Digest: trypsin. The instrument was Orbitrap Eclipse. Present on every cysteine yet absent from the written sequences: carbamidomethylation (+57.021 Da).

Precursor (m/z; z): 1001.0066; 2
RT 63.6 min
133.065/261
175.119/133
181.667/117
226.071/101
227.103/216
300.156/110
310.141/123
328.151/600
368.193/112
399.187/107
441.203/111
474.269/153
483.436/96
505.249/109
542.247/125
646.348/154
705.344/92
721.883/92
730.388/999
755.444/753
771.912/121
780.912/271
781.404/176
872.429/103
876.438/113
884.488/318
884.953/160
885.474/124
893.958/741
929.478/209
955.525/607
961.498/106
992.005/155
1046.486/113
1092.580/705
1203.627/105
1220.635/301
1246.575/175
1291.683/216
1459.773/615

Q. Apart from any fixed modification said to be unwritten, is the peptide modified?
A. Yes. Modification entry: acetylation on the N-terminus.

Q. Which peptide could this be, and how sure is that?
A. {"[Acetyl]-TAPETPAAQHAEPAIAVER": "99%"}

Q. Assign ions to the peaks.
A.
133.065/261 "n/a"
175.119/133 "y(1)+"
181.667/117 "n/a"
226.071/101 "n/a"
227.103/216 "int(PE)"
300.156/110 "int(AVE)"
310.141/123 "int(PET-H2O)"
328.151/600 "int(PET)"
368.193/112 "int(PAAQ)"
399.187/107 "int(APET)"
441.203/111 "b(4)+"
474.269/153 "y(4)+"
483.436/96 "n/a"
505.249/109 "n/a"
542.247/125 "b(5)+"
646.348/154 "y(12)++"
705.344/92 "n/a"
721.883/92 "y(14)-NH3++"
730.388/999 "y(14)++"
755.444/753 "y(7)+"
771.912/121 "y(15)-H2O++"
780.912/271 "y(15)++"
781.404/176 "n/a"
872.429/103 "n/a"
876.438/113 "n/a"
884.488/318 "y(8)+"
884.953/160 "y(17)-H2O++"
885.474/124 "n/a"
893.958/741 "y(17)++"
929.478/209 "y(18)++"
955.525/607 "y(9)+"
961.498/106 "n/a"
992.005/155 "parent-H2O++"
1046.486/113 "b(10)+"
1092.580/705 "y(10)+"
1203.627/105 "y(11)-NH3+"
1220.635/301 "y(11)+"
1246.575/175 "b(12)+"
1291.683/216 "y(12)+"
1459.773/615 "y(14)+"